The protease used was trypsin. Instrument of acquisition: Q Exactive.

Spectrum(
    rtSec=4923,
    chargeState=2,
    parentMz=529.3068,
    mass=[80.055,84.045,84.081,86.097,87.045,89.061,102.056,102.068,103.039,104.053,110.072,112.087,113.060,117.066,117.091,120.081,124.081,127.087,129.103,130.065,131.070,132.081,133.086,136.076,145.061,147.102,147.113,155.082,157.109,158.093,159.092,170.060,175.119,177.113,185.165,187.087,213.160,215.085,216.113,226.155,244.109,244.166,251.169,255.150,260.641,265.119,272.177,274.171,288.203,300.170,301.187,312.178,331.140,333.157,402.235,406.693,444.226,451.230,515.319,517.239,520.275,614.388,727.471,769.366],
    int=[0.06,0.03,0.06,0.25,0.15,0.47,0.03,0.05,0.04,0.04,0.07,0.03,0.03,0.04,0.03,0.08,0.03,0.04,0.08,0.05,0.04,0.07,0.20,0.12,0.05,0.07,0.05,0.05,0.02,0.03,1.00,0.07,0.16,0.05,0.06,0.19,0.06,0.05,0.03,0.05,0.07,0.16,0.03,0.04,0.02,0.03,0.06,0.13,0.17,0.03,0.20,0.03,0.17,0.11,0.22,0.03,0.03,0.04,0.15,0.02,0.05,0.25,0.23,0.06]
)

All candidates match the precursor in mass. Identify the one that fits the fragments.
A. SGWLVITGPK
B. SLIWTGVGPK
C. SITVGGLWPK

Candidate A.

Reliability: 0.99
Matched peaks: 84.081 (immonium K-NH3); 86.097 (immonium L/I); 117.066 (a_2); 127.087 (int GP-CO); 129.103 (y_1-H2O); 145.061 (b_2); 147.113 (y_1); 155.082 (int GP); 159.092 (immonium W); 185.165 (int LV-CO); 213.160 (int LV); 216.113 (int GW-CO); 226.155 (y_2-H2O); 244.109 (int GW); 244.166 (y_2); 272.177 (int WL-CO); 300.170 (int WL); 301.187 (y_3); 331.140 (b_3); 402.235 (y_4); 444.226 (b_4); 515.319 (y_5); 614.388 (y_6); 727.471 (y_7)